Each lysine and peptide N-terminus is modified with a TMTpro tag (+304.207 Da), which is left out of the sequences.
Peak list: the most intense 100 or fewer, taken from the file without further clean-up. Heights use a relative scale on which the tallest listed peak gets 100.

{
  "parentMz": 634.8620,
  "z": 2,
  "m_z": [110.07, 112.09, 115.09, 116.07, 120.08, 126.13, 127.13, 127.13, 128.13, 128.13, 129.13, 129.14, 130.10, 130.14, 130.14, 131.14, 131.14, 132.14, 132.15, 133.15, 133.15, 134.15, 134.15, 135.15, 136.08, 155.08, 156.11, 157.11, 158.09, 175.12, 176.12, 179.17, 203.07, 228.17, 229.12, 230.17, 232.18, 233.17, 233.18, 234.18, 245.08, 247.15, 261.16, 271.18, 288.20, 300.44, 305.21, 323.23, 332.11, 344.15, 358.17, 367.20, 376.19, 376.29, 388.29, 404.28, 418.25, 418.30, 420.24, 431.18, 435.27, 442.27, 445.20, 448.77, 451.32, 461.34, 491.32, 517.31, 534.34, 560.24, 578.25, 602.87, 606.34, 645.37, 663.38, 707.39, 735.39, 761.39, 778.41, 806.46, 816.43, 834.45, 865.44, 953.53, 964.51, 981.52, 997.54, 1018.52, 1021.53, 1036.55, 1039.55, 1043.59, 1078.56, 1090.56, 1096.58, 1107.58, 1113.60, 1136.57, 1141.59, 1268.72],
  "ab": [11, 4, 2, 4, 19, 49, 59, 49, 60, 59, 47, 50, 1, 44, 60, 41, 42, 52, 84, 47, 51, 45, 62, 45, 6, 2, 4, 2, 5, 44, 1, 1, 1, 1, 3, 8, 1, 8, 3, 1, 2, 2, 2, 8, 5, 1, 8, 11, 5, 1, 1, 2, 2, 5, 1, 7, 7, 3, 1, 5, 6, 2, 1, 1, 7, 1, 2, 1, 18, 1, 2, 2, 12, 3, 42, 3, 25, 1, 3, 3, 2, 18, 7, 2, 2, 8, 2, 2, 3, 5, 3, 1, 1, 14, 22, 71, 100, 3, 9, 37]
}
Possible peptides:
1. VSDEVFIR (confidence 0.99)
Modified residues: only the fixed ones
Molecular formula: C51[13C]7H94N12[15N]2O17
Calculated mass: 1267.7097 Da
From protein: Glycogen phosphorylase, brain form (PYGB, P11216)
Organism: Homo sapiens
Stretches of unproven order: none
Annotated peaks: 132.15 is reporter ion | 134.15 is reporter ion | 130.14 is reporter ion | 128.13 is reporter ion | 127.13 is reporter ion | 128.13 is reporter ion | 132.14 is reporter ion | 133.15 is reporter ion | 129.14 is reporter ion | 126.13 is reporter ion | 127.13 is reporter ion | 129.13 is reporter ion | 133.15 is reporter ion | 135.15 is reporter ion | 134.15 is reporter ion | 175.12 is y1 | 130.14 is reporter ion | 663.38 is y5 | 131.14 is reporter ion | 131.14 is reporter ion | 1268.72 is precursor | 735.39 is b4 | 120.08 is imm(F) | 534.34 is y4 | 834.45 is b5 | 606.34 is b3 | 271.18 is y2-NH3 | 981.52 is b6 | 305.21 is tag ion | 865.44 is y7 | 404.28 is b1 | 418.25 is y3-NH3 | 435.27 is y3 | 288.20 is y2 | 431.18 is SDEV internal | 332.11 is SDE internal | 376.29 is a1 | 158.09 is y1-NH3 | 112.09 is imm(R-NH3) | 806.46 is a5 | 778.41 is y6 | 707.39 is a4 | 645.37 is y5-H2O | 491.32 is b2 | 376.19 is EVF internal | 157.11 is y1-H2O | 953.53 is a6 | 761.39 is y6-NH3 | 358.17 is EVF-H2O internal | 176.12 is y1+i | 344.15 is DEV internal | 517.31 is y4-NH3

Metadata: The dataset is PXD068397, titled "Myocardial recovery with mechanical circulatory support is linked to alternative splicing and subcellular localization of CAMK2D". Sample organism: Homo sapiens. Digestion was done with trypsin. Recorded on Q Exactive HF-X. Multiply charged fragments may be listed at their singly charged m/z, since the data were charge-deconvoluted.